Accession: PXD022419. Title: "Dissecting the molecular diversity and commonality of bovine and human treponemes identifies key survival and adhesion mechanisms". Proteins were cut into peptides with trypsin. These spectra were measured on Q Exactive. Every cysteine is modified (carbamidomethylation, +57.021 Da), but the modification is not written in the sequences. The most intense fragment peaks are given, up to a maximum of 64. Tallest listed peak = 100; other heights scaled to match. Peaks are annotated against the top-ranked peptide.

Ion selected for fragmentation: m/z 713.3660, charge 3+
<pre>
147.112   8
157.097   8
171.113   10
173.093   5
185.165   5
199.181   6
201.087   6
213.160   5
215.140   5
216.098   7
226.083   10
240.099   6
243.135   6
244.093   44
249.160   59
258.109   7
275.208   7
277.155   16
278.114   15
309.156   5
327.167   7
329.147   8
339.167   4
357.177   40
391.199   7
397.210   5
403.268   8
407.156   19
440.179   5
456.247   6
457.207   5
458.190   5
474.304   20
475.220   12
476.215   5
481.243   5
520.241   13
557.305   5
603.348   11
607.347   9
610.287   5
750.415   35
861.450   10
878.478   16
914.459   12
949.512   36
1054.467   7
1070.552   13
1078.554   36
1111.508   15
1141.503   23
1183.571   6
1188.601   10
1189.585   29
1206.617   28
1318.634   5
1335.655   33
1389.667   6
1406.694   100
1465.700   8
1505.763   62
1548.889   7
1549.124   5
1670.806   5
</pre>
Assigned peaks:
y1 147.112
int(VA) 171.113
int(AE-28) 173.093
int(IV-28) 185.165
int(AE) 201.087
int(IV) 213.160
int(EI-28) 215.140
int(NE-28) 216.098
int(NE-18) 226.083
int(EQ-18) 240.099
int(EI) 243.135
int(NE) 244.093
a2 249.160
int(EQ) 258.109
y2 275.208
b2 277.155
int(YN) 278.114
int(AEQ) 329.147
int(NEI-18) 339.167
int(NEI) 357.177
b3 391.199
y3 403.268
int(YNE) 407.156
int(NEIV) 456.247
int(QEAQ) 457.207
int(AEQE) 458.190
y4 474.304
int(EAQF) 476.215
b4 520.241
y5 603.348
y6 750.415
y7-17 861.450
y7 878.478
b8-18 914.459
y8 949.512
y9 1078.554
y10-18 1188.601
b10 1189.585
y10 1206.617
y11-17 1318.634
y11 1335.655
y12-17 1389.667
y12 1406.694
y13 1505.763
Best match: IYNEIVAEQEAQFEAQKK 99%
Mods: none; Formula: C95H148N24O32; Theoretical neutral mass: 2137.0691 Da; Error: +3.3 ppm; Explained intensity: 83%; Protein: ATPase (FUT82_06450, A0A0B7GTE2); Neutral mass: 2137.076 Da